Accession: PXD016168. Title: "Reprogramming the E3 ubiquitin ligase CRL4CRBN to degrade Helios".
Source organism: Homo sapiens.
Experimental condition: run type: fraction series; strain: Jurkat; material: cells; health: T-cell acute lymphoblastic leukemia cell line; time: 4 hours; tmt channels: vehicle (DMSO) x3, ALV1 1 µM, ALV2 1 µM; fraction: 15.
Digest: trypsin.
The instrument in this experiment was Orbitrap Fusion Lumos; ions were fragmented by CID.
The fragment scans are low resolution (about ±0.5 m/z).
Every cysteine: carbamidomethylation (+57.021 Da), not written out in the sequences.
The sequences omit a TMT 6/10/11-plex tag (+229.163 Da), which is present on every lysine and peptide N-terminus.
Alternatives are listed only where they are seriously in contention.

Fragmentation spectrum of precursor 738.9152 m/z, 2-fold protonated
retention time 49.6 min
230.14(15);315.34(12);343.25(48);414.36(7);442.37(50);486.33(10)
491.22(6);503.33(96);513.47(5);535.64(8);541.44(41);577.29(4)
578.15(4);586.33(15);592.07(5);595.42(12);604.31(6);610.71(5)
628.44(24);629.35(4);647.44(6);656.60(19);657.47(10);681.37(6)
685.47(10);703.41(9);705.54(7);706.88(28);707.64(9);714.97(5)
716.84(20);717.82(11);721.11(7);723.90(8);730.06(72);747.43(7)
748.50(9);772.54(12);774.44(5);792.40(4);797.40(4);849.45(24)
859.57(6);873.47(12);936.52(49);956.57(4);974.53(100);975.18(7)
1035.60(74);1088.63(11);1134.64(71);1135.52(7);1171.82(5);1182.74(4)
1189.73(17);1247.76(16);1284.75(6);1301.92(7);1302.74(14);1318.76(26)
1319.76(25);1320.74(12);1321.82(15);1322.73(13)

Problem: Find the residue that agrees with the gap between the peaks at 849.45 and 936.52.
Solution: A gap of 87.07 fits serine (S), residue mass 87.03.

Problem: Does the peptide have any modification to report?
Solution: Modifications to report: none.

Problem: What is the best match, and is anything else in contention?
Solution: LVVSGSSDNTIR (very high)

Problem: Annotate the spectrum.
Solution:
y4: 503.33
y6: 705.54
y7: 792.40
y8: 849.45
y9: 936.52
y10: 1035.60
y11: 1134.64
b1: 343.25
b2: 442.37
b3: 541.44
b4: 628.44
b5: 685.47
b6: 772.54
b7: 859.57
b8: 974.53
b9: 1088.63
b10: 1189.73
b11: 1302.74
y4-NH3: 486.33
y7-H2O: 774.44
b8-H2O: 956.57
b11-H2O: 1284.75
a1: 315.34
a2: 414.36
a3: 513.47
p-H2O^2+: 730.06
b4 13C: 629.35
y11 13C: 1135.52

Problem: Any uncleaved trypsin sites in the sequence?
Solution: None present.